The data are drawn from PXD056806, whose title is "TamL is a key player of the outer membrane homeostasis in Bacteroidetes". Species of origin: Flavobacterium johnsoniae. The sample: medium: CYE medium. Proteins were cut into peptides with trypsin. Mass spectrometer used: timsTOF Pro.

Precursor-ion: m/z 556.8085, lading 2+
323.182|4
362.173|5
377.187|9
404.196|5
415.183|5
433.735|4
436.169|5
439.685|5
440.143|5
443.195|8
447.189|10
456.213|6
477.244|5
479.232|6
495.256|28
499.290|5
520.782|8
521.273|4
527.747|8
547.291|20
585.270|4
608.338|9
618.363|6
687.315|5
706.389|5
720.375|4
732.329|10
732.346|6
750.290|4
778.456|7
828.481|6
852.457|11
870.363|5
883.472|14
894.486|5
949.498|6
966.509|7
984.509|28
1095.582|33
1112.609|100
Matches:
1) KTQFLSFNK (near certain, 99%)
Mods: none; Chemical formula: C52H81N13O14; Monoisotopic mass: 1111.6026 Da; Error: -0.1 ppm; Residues the ladder does not order: Q3-F4, S6-F7
Peak identities: 477.244 y(4)-18; 495.256 y(4); 608.338 y(5); 618.363 b(5); 852.457 b(7); 883.472 y(7); 966.509 b(8); 984.509 y(8); 1112.609 precursor